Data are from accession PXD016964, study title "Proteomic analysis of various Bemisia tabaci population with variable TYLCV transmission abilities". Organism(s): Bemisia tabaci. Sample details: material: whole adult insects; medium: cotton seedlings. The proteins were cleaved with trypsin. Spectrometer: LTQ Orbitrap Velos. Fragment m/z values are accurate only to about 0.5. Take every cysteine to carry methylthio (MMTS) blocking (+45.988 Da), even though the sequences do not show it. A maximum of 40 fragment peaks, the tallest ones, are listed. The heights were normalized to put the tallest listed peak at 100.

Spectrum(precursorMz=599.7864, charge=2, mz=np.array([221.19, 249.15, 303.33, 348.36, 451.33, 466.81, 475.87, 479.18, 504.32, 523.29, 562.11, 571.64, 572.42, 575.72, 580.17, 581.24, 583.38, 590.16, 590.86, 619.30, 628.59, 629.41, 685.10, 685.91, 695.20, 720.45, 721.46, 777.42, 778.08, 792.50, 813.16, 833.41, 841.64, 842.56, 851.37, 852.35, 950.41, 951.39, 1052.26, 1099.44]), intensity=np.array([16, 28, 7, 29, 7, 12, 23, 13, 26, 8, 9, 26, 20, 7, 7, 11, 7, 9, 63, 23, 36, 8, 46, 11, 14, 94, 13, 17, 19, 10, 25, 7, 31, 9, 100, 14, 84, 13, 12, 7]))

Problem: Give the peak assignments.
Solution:
| m/z | ion |
|---|---|
| 221.19 | a2 |
| 249.15 | b2 |
| 348.36 | b3 |
| 451.33 | a4 |
| 466.81 | y8-H2O^2 |
| 475.87 | y8^2 |
| 479.18 | b4 |
| 504.32 | y4 |
| 562.11 | b5-H2O |
| 580.17 | b5 |
| 590.86 | precursor-H2O^2 |
| 619.30 | y5 |
| 695.20 | b6 |
| 720.45 | y6 |
| 721.46 | y6+i |
| 792.50 | b7 |
| 833.41 | y7-H2O |
| 851.37 | y7 |
| 852.35 | y7+i |
| 950.41 | y8 |
| 951.39 | y8+i |
| 1052.26 | b9 |
| 1099.44 | y9 |

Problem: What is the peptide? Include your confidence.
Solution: VCVMTDPFLK (99%)

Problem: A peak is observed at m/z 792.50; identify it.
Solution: What appears at m/z 792.50 is b7, namely the first 7 residues (VCVMTDP), charge 1+.

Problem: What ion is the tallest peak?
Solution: m/z 851.37 is labelled y7, which refers to the last 7 residues (MTDPFLK), charge 1+.

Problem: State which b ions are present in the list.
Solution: b2, b3, b4, b5, b6, b7 and b9.

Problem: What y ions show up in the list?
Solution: y4, y5, y6, y7, y8 and y9.